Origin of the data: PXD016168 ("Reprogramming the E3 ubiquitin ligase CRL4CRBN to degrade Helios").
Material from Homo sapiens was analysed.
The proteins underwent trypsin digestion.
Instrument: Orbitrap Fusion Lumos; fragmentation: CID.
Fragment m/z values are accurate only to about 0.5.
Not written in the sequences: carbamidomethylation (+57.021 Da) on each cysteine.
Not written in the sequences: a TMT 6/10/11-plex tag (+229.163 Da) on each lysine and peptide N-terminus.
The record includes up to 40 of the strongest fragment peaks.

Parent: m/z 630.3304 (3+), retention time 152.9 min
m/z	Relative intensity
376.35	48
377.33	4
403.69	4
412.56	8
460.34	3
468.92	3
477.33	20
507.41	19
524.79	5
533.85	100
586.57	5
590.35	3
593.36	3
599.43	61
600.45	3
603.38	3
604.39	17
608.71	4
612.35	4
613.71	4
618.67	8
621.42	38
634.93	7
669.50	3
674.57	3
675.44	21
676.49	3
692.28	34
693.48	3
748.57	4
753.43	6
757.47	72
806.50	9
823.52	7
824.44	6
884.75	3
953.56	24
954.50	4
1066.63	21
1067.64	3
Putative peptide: SLYCAELMANMK
Est. probability: 0.99
Lower-ranked matches: -
PTMs: only the fixed ones
Molecular formula: C76[13C]8H139N17[15N]2O23S3
Calculated mass: 1887.9662 Da
Measured neutral mass: 1887.969 Da
Cleavage: one end was not made by the enzyme
Residues the ladder does not order: S1-Y3, A5-E6
Peak assignments: 376.35 -> y1; 507.41 -> y2; 621.42 -> y3; 823.52 -> y5; 593.36 -> b3; 753.43 -> b4; 953.56 -> b6; 477.33 -> b6(2+); 1066.63 -> b7; 599.43 -> b8(2+); 634.93 -> b9(2+); 757.47 -> b11(2+); 603.38 -> y3-18; 604.39 -> y3-17; 675.44 -> y4-17; 590.35 -> b8-18(2+); 692.28 -> b10(2+) or y4; 806.50 -> b5-18 or y5-17; 377.33 -> y1 M+1; 676.49 -> y4-17 M+1; 954.50 -> b6 M+1; 1067.64 -> b7 M+1